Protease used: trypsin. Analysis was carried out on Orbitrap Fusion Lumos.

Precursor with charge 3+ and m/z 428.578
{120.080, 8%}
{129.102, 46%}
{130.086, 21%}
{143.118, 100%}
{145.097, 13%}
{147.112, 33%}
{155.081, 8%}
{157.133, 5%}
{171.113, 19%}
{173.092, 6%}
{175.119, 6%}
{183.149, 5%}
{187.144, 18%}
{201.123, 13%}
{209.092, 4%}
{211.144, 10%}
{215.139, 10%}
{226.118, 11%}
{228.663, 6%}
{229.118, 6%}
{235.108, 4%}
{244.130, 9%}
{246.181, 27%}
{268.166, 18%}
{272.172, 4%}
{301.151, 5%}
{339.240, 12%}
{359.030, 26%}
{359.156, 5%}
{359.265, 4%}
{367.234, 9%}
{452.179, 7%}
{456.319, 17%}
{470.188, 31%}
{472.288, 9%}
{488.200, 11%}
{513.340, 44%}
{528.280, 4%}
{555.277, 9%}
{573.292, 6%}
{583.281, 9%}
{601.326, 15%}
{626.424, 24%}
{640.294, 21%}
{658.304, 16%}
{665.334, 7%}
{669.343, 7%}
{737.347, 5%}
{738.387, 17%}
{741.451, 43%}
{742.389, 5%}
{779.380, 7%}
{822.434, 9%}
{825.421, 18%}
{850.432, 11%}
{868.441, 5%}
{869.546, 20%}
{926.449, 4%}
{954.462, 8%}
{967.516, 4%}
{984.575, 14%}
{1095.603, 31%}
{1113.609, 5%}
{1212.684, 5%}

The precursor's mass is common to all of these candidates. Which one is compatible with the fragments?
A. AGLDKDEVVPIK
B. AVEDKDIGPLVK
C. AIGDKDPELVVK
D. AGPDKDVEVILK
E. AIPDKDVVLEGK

B, which is AVEDKDIGPLVK. b and y ions matched to peaks: 4 for A, 14 for B, 3 for C, 5 for D and 2 for E.

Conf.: 99%
Labelled peaks:
  143.118 a2
  129.102 y1-H2O
  513.340 y5
  741.451 y7
  147.112 y1
  1095.603 y10-H2O
  246.181 y2
  626.424 y6
  640.294 b6-H2O
  130.086 y1-NH3
  869.546 y8
  171.113 b2
  268.166 int IGP
  456.319 y4
  658.304 b6
  984.575 y9
  201.123 int VE-CO
  488.200 int EDKD
  211.144 int PL
  367.234 int GPLV
  244.130 int DK
  155.081 int GP
  229.118 int VE
  228.663 y4++
  1113.609 y10
  1212.684 y11
  183.149 int PL-CO
  359.156 int DKD
  359.265 y3
Likely co-fragmented peptide: ITLESHELSPR, charge 3, m/z 427.90; its peaks: y1 175.119, b2 215.139, y2 272.172, y4 472.288, y5 601.326, y6 738.387, y7 825.421, y8 954.462